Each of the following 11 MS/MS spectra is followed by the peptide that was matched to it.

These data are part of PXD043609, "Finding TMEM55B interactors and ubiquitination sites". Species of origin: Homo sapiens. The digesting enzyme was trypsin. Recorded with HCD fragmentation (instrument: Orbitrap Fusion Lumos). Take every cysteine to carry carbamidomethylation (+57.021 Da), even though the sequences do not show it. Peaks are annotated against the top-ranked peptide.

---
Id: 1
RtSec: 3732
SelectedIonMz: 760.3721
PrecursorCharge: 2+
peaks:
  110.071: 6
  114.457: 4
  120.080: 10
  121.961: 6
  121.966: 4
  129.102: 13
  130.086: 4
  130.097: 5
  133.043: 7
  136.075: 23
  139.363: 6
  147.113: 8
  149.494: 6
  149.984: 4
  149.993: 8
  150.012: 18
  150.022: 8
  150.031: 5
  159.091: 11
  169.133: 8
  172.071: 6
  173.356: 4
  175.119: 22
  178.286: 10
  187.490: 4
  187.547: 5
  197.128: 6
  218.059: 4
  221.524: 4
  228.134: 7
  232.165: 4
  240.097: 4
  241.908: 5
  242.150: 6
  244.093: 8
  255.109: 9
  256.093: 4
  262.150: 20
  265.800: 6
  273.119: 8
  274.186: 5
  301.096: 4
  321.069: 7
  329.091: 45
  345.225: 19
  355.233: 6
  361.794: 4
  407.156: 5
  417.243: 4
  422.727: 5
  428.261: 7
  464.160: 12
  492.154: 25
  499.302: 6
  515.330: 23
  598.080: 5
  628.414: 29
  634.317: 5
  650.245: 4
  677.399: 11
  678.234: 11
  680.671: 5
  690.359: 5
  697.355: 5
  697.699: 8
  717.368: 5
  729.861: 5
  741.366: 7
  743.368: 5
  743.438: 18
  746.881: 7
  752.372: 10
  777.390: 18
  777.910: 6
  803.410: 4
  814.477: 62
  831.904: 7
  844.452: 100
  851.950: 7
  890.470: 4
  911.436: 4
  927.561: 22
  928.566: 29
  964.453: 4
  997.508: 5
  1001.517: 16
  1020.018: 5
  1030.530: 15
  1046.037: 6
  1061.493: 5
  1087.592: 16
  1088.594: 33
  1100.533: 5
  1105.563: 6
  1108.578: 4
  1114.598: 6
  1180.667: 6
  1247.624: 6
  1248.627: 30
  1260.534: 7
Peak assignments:
y8	814.477
y6	628.414
y5	515.330
y1	175.119
y9	927.561
y3	345.225
y7	743.438
y10	1087.592
b3-H2O	255.109
b3	273.119
imm C(cam)	133.043
int(GLA)	242.150
y11	1247.624
int(LGLA)	355.233
b2	172.071
y2	274.186
b3-NH3	256.093
Peptide: NGTCCIADLGLAVR
Confidence: 99%
Alternative assignments: nothing close
Intensity explained: 25%
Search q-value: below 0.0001
Source protein: TGF-beta receptor type-1 (TGFBR1, P36897)
Protein positions: 344-357
Order taken from the database: N1-G2, G10-L11

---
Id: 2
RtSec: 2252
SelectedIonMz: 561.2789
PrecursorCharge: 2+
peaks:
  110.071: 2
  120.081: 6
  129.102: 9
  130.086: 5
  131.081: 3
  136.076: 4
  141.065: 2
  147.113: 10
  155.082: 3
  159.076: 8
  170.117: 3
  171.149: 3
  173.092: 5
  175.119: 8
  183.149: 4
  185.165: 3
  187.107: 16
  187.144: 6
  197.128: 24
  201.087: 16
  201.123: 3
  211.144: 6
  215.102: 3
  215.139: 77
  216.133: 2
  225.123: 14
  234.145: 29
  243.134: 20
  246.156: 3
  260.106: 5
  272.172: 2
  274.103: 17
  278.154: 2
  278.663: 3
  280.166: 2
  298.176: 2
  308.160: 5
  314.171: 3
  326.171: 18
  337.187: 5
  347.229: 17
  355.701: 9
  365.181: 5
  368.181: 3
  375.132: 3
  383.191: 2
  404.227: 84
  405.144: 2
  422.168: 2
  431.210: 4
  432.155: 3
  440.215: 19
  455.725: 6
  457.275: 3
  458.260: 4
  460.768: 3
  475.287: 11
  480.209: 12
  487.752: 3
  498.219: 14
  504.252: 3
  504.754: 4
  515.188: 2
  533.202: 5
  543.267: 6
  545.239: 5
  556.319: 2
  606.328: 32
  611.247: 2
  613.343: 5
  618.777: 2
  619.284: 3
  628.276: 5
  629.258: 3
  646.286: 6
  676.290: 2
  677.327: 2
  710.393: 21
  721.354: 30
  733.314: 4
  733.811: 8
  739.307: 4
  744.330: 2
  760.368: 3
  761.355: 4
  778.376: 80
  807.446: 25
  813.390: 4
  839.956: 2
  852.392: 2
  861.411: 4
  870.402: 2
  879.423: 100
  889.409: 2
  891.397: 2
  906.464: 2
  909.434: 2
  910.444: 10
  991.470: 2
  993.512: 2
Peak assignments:
y8	879.423
y7	778.376
a2	215.139
y5	606.328
y6	721.354
y2	234.145
b2	243.134
y8++	440.215
b3-H2O	326.171
y3	347.229
int(TGD)	274.103
b2-H2O	225.123
b5-H2O	498.219
y4	475.287
y1	147.113
y1-H2O	129.102
int(TG)	159.076
int(MQ)	260.106
y1-NH3	130.086
y8-H2O++	431.210
y4-NH3	458.260
y7-NH3	761.355
y8-H2O	861.411
y7-H2O	760.368
b6-H2O	629.258
y4-H2O	457.275
int(LS)	201.123
int(GDMQ)	432.155
int(DMQ)	375.132
y9-H2O++	487.752
int(TG-CO)	131.081
int(TG-H2O)	141.065
y2-H2O	216.133
int(TGDM)	405.144
b8-H2O	870.402
b4-H2O	383.191
Peptide: ELTGDMQLSK
Confidence: 99%
Alternative assignments: nothing close
Intensity explained: 58%
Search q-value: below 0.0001
Source protein: Activating signal cointegrator 1 complex subunit 3 (ASCC3, Q8N3C0)
Protein positions: 563-572
Order taken from the database: E1-L2

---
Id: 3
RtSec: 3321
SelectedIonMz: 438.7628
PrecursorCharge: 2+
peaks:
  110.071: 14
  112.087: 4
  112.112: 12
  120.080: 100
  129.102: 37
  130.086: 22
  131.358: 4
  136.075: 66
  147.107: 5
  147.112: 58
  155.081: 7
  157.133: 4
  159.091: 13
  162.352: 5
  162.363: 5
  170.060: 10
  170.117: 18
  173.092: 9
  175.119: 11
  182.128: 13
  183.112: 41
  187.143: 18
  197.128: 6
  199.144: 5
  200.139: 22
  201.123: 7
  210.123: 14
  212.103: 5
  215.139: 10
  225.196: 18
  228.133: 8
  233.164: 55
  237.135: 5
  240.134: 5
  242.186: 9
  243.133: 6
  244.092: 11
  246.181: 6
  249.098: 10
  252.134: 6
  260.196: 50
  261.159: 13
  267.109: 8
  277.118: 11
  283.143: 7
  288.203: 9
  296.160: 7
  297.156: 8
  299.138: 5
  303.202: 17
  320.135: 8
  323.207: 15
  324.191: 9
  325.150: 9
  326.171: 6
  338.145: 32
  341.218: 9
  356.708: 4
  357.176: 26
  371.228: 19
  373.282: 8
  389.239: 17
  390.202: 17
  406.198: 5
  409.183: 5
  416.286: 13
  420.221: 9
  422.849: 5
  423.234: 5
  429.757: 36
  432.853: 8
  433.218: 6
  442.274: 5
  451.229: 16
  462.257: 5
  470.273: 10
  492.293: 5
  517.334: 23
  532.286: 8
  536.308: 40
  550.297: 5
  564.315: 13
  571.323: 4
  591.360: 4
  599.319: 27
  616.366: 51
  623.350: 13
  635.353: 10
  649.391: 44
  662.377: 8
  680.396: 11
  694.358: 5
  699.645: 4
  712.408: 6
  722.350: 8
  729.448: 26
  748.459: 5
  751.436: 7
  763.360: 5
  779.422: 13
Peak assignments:
imm F	120.080
y1	147.112
y2	260.196
y5	649.391
y4	536.308
y1-H2O	129.102
prec-H2O++	429.757
b5-H2O	599.319
y1-NH3	130.086
a2	200.139
y3-H2O	371.228
y3	389.239
int(LFE)	390.202
b3-H2O	323.207
b2-H2O	210.123
b4-H2O	470.273
y2-H2O	242.186
b3	341.218
b3-NH3	324.191
b2	228.133
b6-H2O	712.408
y6	748.459
Peptide: QVLFELK
Confidence: 99%
Alternative assignments: nothing close
Intensity explained: 39%
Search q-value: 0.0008
Source protein: Atrial natriuretic peptide receptor 2 (NPR2, P20594)
Protein positions: 563-569
Order taken from the database: none

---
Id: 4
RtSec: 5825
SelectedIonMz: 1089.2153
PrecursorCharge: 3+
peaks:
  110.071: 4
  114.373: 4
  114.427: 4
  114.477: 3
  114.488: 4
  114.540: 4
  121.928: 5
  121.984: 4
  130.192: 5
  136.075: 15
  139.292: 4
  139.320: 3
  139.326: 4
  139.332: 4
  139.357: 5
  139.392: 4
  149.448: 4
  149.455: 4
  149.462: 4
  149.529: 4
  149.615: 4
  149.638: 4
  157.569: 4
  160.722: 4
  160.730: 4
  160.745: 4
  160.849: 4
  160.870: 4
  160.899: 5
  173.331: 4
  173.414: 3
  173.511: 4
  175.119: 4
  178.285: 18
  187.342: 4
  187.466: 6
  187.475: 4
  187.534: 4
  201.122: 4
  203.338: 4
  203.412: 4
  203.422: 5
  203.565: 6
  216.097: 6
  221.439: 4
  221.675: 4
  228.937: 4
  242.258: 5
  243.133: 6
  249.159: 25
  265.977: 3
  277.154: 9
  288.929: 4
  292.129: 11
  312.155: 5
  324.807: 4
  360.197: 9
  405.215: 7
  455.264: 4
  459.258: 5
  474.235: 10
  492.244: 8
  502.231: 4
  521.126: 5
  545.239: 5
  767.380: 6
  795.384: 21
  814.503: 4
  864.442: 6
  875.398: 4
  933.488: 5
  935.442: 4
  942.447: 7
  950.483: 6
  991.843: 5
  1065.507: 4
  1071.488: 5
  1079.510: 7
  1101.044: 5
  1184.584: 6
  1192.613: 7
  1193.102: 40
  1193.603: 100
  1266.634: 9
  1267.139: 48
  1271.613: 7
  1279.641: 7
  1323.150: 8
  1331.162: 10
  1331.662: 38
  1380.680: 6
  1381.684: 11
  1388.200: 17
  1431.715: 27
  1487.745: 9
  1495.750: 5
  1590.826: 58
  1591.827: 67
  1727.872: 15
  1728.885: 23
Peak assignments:
y20++ M+1	1193.603
y13 M+1	1591.827
y13	1590.826
y20++	1193.102
a2	249.159
y14 M+1	1728.885
b23-H2O++	1388.200
imm Y	136.075
y14	1727.872
y11 M+1	1381.684
y22++	1331.162
b4-H2O	474.235
y21++	1266.634
b2	277.154
y3	360.197
b4	492.244
y10	1279.641
y9	1192.613
b3	405.215
y8	1079.510
y20-NH3++	1184.584
y7	950.483
y11	1380.680
y14++	864.442
int(PSSCL)	545.239
y18++	1101.044
b9	1065.507
imm H	110.071
y1	175.119
Peptide: LYQSLEFPSSCLLHPITSIEYQWIQGR
Confidence: 99%
Alternative assignments: nothing close
Intensity explained: 52%
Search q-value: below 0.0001
Source protein: Protein unc-13 homolog D (UNC13D, Q70J99)
Protein positions: 360-386
Order taken from the database: L1-Y2, P8-S9, S10-L13, P15-I16, Y21-I24, Q25-G26

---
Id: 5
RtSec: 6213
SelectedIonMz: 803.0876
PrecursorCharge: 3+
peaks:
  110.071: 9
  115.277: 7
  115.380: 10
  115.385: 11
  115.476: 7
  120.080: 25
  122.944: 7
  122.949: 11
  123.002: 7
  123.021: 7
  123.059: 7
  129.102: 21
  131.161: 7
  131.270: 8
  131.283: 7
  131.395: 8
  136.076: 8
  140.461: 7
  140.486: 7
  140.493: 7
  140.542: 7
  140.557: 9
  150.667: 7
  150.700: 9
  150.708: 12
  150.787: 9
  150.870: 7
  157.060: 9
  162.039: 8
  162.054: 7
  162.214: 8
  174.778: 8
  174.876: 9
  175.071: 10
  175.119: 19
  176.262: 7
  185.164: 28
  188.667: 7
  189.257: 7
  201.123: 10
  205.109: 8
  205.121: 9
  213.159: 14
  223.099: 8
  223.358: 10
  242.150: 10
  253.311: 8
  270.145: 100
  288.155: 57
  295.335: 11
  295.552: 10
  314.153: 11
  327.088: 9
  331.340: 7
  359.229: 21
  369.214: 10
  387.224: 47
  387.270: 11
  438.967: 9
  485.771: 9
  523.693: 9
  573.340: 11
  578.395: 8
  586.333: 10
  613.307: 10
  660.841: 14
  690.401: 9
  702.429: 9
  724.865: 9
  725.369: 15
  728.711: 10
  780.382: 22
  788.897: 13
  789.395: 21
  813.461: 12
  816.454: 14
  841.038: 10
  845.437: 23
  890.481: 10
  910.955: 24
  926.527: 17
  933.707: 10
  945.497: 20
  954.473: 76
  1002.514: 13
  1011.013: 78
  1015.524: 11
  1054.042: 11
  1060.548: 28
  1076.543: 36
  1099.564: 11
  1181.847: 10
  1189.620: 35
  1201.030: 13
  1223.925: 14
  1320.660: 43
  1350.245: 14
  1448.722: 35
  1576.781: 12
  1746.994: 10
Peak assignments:
b3-H2O	270.145
y17++	1011.013
y16++	954.473
b3	288.155
b4	387.224
y11	1320.660
y9	1076.543
y10	1189.620
y12	1448.722
y18++	1060.548
int(LV-CO)	185.164
y15++	910.955
y14++	845.437
y13-NH3++	780.382
y13++ M+1	789.395
a4	359.229
y8	945.497
y1	175.119
y12++ M+1	725.369
y7	816.454
int(LV)	213.159
y11++	660.841
y13++	788.897
b8-H2O	813.461
y13	1576.781
y5	573.340
y3	387.270
int(SL)	201.123
int(LQ)	242.150
b4-H2O	369.214
b2	175.071
y12++	724.865
b2-H2O	157.060
Peptide: SSLVLSMLQQMLMEDKADLVR
Confidence: 99%
Alternative assignments: nothing close
Intensity explained: 58%
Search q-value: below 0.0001
Source protein: RAB11-binding protein RELCH (RELCH, Q9P260)
Protein positions: 637-657
Order taken from the database: D15-K16, A17-D18, L19-V20

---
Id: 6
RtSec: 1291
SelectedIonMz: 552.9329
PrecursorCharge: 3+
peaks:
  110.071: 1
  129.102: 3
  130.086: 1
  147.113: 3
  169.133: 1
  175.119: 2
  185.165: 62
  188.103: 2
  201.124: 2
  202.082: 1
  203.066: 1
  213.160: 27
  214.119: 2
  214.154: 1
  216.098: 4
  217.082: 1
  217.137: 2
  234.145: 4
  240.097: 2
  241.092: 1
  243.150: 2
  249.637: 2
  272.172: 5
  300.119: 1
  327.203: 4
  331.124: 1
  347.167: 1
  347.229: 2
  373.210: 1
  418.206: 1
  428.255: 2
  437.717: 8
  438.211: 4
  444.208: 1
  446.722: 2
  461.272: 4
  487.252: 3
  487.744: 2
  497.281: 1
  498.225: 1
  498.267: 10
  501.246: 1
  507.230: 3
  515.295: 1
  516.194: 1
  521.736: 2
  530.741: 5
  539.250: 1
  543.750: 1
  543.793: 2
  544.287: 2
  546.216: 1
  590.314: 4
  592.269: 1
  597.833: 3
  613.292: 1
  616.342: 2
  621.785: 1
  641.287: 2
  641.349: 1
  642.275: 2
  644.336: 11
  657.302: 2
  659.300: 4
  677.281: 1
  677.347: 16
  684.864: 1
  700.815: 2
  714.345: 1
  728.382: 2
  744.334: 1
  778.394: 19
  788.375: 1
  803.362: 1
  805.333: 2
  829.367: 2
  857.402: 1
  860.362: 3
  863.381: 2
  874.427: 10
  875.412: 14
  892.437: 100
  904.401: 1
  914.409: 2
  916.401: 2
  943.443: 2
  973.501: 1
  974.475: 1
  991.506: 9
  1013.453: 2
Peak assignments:
b6	644.336
y4	498.267
y2	272.172
y9++	507.230
y4++	249.637
y9	1013.453
a6	616.342
y8	916.401
b9	943.443
y7	829.367
y1	175.119
b5	515.295
b5-H2O	497.281
y5	613.292
y9-H2O++	498.225
y6	714.345
Peptide: RASISEPSDTDPEPR
Confidence: 90%
Alternative assignments: nothing close
Intensity explained: 11%
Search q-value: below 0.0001
Source protein: Serine/threonine-protein kinase 11-interacting protein (STK11IP, Q8N1F8)
Protein positions: 385-399
Order taken from the database: R1-S5, P12-E13

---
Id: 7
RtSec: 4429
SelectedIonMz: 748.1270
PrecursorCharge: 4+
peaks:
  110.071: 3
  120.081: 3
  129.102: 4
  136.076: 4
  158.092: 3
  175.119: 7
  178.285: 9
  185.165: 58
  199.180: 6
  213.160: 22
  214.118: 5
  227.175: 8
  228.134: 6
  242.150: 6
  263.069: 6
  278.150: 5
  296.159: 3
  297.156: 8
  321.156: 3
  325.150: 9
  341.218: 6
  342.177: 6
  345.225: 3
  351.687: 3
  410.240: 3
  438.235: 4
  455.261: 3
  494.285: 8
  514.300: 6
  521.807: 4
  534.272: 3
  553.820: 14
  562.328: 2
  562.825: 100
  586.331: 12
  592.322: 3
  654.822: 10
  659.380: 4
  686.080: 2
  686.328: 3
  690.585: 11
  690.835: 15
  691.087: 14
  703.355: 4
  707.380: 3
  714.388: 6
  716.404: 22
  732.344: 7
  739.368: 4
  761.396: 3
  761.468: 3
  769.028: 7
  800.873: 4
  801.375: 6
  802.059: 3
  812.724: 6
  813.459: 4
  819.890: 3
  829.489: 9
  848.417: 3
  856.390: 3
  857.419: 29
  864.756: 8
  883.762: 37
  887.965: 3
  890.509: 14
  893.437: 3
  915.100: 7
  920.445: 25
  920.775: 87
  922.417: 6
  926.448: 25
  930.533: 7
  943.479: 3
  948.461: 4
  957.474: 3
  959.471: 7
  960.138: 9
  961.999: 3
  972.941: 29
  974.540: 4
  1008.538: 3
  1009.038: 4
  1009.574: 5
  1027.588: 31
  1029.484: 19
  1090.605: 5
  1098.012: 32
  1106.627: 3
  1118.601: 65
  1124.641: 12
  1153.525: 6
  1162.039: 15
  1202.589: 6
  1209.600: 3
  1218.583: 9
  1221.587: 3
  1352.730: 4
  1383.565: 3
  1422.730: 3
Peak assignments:
a2	185.165
y21+++	883.762
y16++	1098.012
y14++	972.941
y22+++	926.448
b2	213.160
y15++	1029.484
y17++	1162.039
y9++	654.822
y18++	1218.583
y20+++	864.756
y1	175.119
y23+++	959.471
y16+++	732.344
b3	341.218
y13++	922.417
y17-NH3++	1153.525
int(VQGG)	342.177
y18+++	812.724
y11++ M+1	801.375
int(GGV)	214.118
b5-NH3	438.235
y11++	800.873
imm Y	136.076
imm H	110.071
y5	761.396
imm F	120.081
b5	455.261
y1-NH3	158.092
y12-H2O++	856.390
y2-NH3	321.156
Peptide: LVQGGVIQHITNEYEFRDEYLFYR
Confidence: 99%
Alternative assignments: nothing close
Intensity explained: 34%
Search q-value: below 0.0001
Source protein: Lysosomal cholesterol signaling protein (GPR155, Q7Z3F1)
Protein positions: 809-832
Order taken from the database: N12-E13, Y14-E15, F16-E19, Y20-Y23

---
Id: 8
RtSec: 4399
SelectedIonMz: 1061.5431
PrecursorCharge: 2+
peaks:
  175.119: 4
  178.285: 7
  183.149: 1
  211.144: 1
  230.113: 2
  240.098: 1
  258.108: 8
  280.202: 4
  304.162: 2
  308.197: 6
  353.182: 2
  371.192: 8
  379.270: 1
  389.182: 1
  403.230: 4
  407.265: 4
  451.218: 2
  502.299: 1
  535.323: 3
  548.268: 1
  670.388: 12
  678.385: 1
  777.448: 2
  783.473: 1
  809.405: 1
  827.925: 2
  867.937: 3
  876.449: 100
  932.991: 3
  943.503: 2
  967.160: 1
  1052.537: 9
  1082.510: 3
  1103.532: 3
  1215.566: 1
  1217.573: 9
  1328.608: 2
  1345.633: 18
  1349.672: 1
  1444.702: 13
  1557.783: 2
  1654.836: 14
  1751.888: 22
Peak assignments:
y15++	876.449
y15	1751.888
y11	1345.633
y14	1654.836
y12	1444.702
y6	670.388
prec-H2O++	1052.537
y10	1217.573
b2	258.108
b3	371.192
int(LPP)	308.197
int(PPIV)	407.265
y3	403.230
y1	175.119
y9	1103.532
int(PPIVQ)	535.323
y16++	932.991
y15-NH3++	867.937
b3-H2O	353.182
y11-NH3	1328.608
y2	304.162
y14++	827.925
y8	943.503
y13	1557.783
a2	230.113
b4-NH3	451.218
b7	777.448
b2-H2O	240.098
b6	678.385
int(LP)	211.144
b5-NH3	548.268
int(LP-CO)	183.149
y7	783.473
y4	502.299
Peptide: QELPPIVQNCCLPAVVER
Confidence: 99%
Alternative assignments: nothing close
Intensity explained: 93%
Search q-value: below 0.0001
Source protein: Glutathione S-transferase C-terminal domain-containing protein (GSTCD, Q8NEC7)
Protein positions: 79-96
Order taken from the database: Q1-E2, P13-A14

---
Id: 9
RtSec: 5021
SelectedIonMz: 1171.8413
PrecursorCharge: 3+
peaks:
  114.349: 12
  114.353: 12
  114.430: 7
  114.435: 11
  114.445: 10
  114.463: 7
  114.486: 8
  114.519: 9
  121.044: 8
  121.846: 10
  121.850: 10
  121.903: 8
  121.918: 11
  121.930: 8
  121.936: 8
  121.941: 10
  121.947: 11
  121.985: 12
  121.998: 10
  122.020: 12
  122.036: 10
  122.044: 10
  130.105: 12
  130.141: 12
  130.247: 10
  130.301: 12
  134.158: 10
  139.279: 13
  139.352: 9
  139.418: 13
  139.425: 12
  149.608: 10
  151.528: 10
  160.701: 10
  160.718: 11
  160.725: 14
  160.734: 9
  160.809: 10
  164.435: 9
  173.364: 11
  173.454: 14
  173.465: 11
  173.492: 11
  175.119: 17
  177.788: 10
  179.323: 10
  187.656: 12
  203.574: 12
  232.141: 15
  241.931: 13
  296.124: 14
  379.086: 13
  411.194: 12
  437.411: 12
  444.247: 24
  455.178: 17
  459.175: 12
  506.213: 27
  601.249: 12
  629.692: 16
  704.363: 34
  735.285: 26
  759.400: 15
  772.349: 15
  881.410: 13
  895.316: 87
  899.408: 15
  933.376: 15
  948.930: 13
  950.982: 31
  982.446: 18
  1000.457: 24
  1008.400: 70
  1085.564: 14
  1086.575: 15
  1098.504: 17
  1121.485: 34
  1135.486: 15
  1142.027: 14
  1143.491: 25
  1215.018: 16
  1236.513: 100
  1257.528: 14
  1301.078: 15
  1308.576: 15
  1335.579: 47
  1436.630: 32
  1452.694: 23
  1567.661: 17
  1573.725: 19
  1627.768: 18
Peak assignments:
y10	1236.513
y7	895.316
y8	1008.400
y11	1335.579
y9	1121.485
y12	1436.630
y4	506.213
y6	735.285
y19++	1143.491
b9	1000.457
b9-H2O	982.446
y1	175.119
y13	1567.661
b4-NH3	455.178
y2	232.141
b12-NH3	1308.576
b8	899.408
y21++	1257.528
b5	601.249
int(DDEV)	459.175
Peptide: QLDDEVAQTPMPSEYQNMTVDILCNDCNGR
Confidence: 99%
Alternative assignments: nothing close
Intensity explained: 41%
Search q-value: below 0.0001
Source protein: RING finger and CHY zinc finger domain-containing protein 1 (RCHY1, Q96PM5)
Protein positions: 199-228
Order taken from the database: Q1-E5, V6-Q8, P10-M11, P12-N17, N25-D26, C27-N28

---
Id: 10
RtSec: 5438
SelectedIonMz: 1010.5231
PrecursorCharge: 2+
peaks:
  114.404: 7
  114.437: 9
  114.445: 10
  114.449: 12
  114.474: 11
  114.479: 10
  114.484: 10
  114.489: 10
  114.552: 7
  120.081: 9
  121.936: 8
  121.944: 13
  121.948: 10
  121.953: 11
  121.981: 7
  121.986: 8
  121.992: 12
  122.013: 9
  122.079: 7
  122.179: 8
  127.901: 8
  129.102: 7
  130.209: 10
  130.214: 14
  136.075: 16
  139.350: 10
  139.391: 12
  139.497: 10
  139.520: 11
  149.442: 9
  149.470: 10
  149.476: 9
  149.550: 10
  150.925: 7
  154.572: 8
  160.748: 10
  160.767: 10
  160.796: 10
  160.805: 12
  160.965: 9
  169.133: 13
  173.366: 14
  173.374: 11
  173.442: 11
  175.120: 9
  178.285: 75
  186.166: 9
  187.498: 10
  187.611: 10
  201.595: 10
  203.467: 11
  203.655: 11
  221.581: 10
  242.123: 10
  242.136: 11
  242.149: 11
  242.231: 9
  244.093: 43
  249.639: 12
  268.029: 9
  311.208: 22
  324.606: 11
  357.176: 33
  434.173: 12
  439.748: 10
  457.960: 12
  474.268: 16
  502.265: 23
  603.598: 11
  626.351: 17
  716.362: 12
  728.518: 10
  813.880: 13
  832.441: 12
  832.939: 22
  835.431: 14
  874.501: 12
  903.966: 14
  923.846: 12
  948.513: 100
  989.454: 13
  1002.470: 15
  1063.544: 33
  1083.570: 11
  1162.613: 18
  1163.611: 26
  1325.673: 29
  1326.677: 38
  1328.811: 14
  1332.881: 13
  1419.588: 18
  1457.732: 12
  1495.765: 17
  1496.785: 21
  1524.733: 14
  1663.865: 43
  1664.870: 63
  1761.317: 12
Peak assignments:
y8	948.513
y15 M+1	1664.870
b2	244.093
y15	1663.865
y11 M+1	1326.677
y9	1063.544
b3	357.176
y11	1325.673
int(PAGLY)	502.265
y15++ M+1	832.939
y10	1162.613
y13	1495.765
imm Y	136.075
y15++	832.441
int(AGL)	242.149
y1	175.120
Peptide: QDIPAGLYVDPYELASLR
Confidence: 85%
Alternative assignments: DQIPAGLYVDPYELASLR (confidence 5%)
Two adjacent residues could be the other way round.
Intensity explained: 34%
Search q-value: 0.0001
Source protein: GPI alpha-1,4-mannosyltransferase I, stabilizing subunit (PIGX, Q8TBF5)
Protein positions: 83-100
Order taken from the database: Q1-D2, P4-A5, G6-L7, P11-L17

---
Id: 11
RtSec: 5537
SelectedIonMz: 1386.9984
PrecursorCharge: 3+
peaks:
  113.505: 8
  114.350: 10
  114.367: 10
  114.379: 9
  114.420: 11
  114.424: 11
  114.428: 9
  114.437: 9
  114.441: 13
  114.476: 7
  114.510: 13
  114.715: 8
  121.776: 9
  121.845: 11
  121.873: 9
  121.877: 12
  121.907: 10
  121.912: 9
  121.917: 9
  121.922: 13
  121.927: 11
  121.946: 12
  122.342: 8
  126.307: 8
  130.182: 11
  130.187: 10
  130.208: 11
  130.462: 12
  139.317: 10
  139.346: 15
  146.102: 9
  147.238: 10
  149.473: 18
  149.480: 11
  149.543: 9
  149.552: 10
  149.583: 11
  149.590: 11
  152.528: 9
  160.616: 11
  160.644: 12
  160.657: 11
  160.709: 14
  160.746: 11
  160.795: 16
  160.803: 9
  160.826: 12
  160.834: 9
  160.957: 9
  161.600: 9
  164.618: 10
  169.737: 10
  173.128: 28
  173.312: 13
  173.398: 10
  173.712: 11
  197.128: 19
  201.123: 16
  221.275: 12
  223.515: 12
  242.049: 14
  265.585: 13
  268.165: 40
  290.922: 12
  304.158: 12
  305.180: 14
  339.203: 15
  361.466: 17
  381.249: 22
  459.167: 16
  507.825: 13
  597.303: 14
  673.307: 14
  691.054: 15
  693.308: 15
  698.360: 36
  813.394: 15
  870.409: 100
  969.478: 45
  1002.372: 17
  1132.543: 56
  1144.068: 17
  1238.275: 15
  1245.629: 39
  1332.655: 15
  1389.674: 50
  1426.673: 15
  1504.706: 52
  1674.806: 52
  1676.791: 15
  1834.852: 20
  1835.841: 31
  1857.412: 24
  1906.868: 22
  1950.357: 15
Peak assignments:
y7	870.409
y9	1132.543
y13	1504.706
y15	1674.806
y12	1389.674
y8	969.478
int(APV)	268.165
y10	1245.629
y5	698.360
y16 M+1	1835.841
a2	173.128
int(LAPV)	381.249
y16	1834.852
int(PSCN)	459.167
b2	201.123
int(APVA)	339.203
y11	1332.655
y6	813.394
Peptide: SISCPSCNGQADGNKLLAPVALACGIDGSLYVGDFNYVR
Confidence: 90%
Alternative assignments: nothing close
Intensity explained: 41%
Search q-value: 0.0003
Source protein: Teneurin-3 (TENM3, Q9P273)
Protein positions: 1157-1195
Order taken from the database: S1-I2, S3-A23, G25-I26, F35-R39